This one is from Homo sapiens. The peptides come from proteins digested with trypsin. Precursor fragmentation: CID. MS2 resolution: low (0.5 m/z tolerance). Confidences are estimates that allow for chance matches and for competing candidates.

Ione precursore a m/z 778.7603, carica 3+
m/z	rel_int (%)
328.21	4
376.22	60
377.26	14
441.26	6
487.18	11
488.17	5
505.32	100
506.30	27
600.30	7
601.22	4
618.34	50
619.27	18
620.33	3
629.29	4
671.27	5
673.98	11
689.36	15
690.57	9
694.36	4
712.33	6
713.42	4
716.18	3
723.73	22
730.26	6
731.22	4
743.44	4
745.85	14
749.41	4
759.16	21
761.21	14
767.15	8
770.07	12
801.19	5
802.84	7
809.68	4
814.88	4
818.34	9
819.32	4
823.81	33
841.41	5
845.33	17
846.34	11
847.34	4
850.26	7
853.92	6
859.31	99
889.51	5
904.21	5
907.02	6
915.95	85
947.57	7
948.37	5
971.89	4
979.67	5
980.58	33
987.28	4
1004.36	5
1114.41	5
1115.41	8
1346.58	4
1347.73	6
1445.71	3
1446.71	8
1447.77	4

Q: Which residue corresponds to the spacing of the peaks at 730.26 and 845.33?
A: Measured gap 115.07 versus residue mass 115.03: a match to aspartate (D).

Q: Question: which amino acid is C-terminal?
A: K (lysine).

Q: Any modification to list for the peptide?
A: Yes. The peptide carries the following: a TMT 6/10/11-plex tag on K20.

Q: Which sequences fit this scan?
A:
#1 TILLSTTDPADFAVAEALEK(tmt) [near certain]

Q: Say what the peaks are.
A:
376.22,y1
505.32,y2
618.34,y3
689.36,y4
818.34,y5
889.51,y6
745.85,y12²⁺
802.84,y13²⁺
947.57,y16²⁺
328.21,b3
441.26,b4
629.29,b6
730.26,b7
845.33,b8
1346.58,b13
673.98,b13²⁺
1445.71,b14
723.73,b14²⁺
759.16,b15²⁺
823.81,b16²⁺
859.31,b17²⁺
915.95,b18²⁺
487.18,y2-H2O
600.30,y3-H2O
671.27,y4-H2O
712.33,b7-H2O
377.26,y1 iso1
488.17,y2-H2O iso1
506.30,y2 iso1
619.27,y3 iso1
819.32,y5 iso1
846.34,b8 iso1

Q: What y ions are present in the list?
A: y1, y2, y3, y4, y5, y6, y12, y13 and y16.

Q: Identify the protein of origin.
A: Afadin (AFDN, P55196), residues 265 to 284.

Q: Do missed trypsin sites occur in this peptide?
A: Missed sites: 0.